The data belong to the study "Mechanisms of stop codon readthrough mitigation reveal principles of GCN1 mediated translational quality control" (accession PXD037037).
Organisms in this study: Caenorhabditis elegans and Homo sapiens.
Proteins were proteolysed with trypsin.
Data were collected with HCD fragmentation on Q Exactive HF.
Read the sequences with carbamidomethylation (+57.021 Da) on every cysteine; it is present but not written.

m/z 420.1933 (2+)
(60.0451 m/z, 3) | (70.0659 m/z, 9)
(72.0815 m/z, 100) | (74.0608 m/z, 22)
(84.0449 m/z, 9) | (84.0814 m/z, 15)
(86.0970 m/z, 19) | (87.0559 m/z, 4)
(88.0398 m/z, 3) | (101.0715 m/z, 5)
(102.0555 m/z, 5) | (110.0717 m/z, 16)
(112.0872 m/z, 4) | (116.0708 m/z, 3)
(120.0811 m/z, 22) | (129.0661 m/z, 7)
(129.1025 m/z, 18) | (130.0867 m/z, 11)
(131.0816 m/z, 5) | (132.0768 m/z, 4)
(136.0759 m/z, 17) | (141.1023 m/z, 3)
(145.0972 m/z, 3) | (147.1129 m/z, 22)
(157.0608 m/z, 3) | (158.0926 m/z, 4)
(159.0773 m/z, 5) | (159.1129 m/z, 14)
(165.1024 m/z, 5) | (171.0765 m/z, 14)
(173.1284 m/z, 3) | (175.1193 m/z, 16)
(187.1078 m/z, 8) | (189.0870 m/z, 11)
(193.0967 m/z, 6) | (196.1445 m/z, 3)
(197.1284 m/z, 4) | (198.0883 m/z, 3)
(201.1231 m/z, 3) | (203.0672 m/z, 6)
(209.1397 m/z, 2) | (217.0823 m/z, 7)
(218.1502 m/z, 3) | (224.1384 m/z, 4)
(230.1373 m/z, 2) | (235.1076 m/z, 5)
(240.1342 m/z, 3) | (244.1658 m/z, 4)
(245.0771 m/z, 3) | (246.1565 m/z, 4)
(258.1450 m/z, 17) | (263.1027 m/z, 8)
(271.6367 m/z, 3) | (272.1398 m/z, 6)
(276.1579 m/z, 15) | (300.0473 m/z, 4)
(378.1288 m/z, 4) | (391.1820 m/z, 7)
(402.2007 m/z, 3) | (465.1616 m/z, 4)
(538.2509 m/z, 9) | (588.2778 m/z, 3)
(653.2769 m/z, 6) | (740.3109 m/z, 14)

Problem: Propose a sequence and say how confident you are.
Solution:
#1 VSDFDEK: secure, 99%

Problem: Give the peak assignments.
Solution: imm S at 60.0451, imm V at 72.0815, imm E-H2O at 84.0449, imm K-NH3 at 84.0814, imm D at 88.0398, imm E at 102.0555, imm F at 120.0811, y1-H2O at 129.1025, y1-NH3 at 130.0867, y1 at 147.1129, a2 at 159.1129, b2 at 187.1078, int(SD) at 203.0672, int(DE-CO) at 217.0823, int(DF-CO) at 235.1076, int(DE) at 245.0771, y2-H2O at 258.1450, int(DF) at 263.1027, y2 at 276.1579, int(DFD) at 378.1288, y3 at 391.1820, int(SDFD) at 465.1616, y4 at 538.2509, y5 at 653.2769, y6 at 740.3109

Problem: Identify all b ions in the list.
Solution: b2.